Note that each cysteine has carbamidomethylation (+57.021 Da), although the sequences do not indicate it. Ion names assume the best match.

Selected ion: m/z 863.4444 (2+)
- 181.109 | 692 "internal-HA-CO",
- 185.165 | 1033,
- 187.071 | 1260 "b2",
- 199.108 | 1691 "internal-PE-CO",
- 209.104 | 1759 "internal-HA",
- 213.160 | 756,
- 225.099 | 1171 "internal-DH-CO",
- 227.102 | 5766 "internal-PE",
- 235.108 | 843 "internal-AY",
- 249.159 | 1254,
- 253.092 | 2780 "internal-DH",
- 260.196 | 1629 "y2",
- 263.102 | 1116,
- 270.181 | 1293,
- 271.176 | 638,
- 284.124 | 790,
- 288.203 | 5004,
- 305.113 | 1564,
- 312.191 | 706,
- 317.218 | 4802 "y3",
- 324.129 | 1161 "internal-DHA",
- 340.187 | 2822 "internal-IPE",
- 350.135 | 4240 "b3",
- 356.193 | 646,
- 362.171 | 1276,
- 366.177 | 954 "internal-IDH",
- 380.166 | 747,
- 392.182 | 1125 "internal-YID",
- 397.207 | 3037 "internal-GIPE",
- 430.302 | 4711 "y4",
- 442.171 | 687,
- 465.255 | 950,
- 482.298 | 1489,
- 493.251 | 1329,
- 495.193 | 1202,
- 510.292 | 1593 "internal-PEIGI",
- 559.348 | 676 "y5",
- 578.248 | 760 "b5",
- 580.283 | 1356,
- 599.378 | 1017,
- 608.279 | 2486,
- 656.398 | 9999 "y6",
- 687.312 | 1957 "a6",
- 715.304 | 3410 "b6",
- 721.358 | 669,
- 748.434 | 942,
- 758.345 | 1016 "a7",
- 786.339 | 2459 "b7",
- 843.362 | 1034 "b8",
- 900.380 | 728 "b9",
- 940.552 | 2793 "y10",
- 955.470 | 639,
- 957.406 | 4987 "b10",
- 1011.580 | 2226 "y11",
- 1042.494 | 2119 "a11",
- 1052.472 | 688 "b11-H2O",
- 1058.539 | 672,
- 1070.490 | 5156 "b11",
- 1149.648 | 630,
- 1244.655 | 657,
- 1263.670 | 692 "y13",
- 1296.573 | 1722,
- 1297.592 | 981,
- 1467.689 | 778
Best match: DAYIDHAGGGIPEIGIK [99%]
PTMs: none; Calculated monoisotopic mass: 1724.8733 Da; Error: +0.5 ppm; Cleavages seen: 14 of 16; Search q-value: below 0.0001; Protein match: Calcium-binding protein (LMXM_29_1240, E9B0Q3); Protein positions: 330-346; Precursor neutral mass: 1724.874 Da; Order not shown by the fragments: D1-A2, I16-K17

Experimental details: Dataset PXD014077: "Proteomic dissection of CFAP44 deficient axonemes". Sample species: Leishmania mexicana MHOM/GT/2001/U1103. Conditions of this sample: strain: MHOM/GT/2001/U1103 Cas9 T7; material: flagellar skeletons (axonemes) of promastigotes; genotype: parental (Cas9 T7); extract: detergent- and salt-insoluble flagellar skeleton fraction. Proteins were proteolysed with trypsin. How were the spectra acquired? On Q Exactive, using HCD.